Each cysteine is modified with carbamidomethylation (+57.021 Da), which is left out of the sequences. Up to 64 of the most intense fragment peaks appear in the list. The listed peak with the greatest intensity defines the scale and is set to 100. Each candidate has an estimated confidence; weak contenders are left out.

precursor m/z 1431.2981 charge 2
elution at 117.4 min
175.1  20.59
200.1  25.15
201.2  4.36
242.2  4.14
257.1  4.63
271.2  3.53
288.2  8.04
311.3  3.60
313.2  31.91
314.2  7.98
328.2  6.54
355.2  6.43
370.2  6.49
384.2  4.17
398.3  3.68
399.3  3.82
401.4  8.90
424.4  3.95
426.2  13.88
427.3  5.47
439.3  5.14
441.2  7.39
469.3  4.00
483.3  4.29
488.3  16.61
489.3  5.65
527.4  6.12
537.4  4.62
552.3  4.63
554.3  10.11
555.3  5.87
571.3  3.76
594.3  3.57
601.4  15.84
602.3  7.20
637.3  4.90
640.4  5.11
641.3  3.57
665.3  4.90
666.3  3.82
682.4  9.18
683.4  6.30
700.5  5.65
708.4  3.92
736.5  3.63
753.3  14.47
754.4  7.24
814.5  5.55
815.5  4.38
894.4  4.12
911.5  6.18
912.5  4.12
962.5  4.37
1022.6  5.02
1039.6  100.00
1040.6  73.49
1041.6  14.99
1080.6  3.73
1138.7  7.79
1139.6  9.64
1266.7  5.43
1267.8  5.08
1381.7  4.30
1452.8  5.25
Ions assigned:
* 175.1 = y1
* 288.2 = y2
* 401.4 = y3
* 488.3 = y4
* 601.4 = y5
* 700.5 = y6
* 814.5 = y7
* 1039.6 = y9
* 1138.7 = y10
* 1266.7 = y11
* 1381.7 = y12
* 200.1 = b2
* 313.2 = b3
* 426.2 = b4
* 554.3 = b5
* 682.4 = b6
* 753.3 = b7
* 911.5 = b9
* 271.2 = y2-NH3
* 384.2 = y3-NH3
* 1022.6 = y9-NH3
* 537.4 = b5-NH3
* 665.3 = b6-NH3
* 736.5 = b7-NH3
* 894.4 = b9-NH3
* 1080.6 = b11-NH3
* 398.3 = a4
* 427.3 = b4 13C
* 489.3 = y4 13C
* 602.3 = y5 13C
* 754.4 = b7 13C
* 912.5 = b9 13C
* 1040.6 = y9 13C
* 1267.8 = y11 13C
Ranking:
1. AQILQQAGTSVLAQAN(deam)QVPQNVLSLLR - 35%
2. AQILQQAGTSVLAQANQVPQN(deam)VLSLLR - 20%
3. AQILQQAGTSVLAQANQ(deam)VPQNVLSLLR - 20%
4. AQILQQAGTSVLAQANQVPQ(deam)NVLSLLR - 10%
The site of the modification is ambiguous.

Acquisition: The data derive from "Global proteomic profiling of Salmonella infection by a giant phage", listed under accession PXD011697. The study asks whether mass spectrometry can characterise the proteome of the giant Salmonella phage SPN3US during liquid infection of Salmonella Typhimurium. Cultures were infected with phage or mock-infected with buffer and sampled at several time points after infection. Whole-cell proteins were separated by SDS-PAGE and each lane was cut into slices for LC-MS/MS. Recorded for this sample: organism: Salmonella enterica serovar Typhimurium; material: cells; medium: M9CA medium with glucose. The proteins underwent trypsin digestion. The instrument in this experiment was Orbitrap Fusion Lumos. Fragments were measured at unit resolution, so match them within 0.5 m/z.